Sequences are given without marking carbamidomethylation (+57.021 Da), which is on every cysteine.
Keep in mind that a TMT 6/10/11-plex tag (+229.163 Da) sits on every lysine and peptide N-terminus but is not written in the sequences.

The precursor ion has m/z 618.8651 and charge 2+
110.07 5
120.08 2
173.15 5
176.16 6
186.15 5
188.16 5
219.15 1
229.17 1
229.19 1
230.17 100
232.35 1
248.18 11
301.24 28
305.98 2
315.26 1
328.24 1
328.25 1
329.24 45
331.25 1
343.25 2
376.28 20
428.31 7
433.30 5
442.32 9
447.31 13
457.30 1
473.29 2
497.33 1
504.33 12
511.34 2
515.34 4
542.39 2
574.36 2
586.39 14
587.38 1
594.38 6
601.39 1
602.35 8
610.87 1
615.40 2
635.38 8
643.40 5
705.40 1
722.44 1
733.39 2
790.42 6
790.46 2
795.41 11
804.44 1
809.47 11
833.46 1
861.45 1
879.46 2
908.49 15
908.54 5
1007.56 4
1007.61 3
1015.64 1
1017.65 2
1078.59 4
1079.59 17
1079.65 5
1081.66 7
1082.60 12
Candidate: VICMGAK - 99%
Modified residues: only the fixed ones
Monoisotopic mass: 1235.7136 Da
Precursor error: +1.7 ppm
Taxon: Mus musculus
Neutral mass: 1235.716 Da
Residues whose order the peaks leave open: none
Marked peaks:
* 230.17 = whole tag
* 301.24 = a1
* 329.24 = b1
* 376.28 = y1
* 442.32 = b2
* 447.31 = y2
* 504.33 = y3
* 574.36 = a3
* 602.35 = b3
* 635.38 = y4
* 705.40 = a4
* 733.39 = b4
* 790.42 = b5
* 795.41 = y5
* 833.46 = a6
* 861.45 = b6
* 908.49 = y6

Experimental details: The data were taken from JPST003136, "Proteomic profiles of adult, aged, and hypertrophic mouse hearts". The sample was sourced from Mus musculus. Sample conditions: strain: C57BL/6J; material: heart left ventricle. Proteolysis was carried out with trypsin. Spectra were acquired by HCD fragmentation; the instrument was Q Exactive.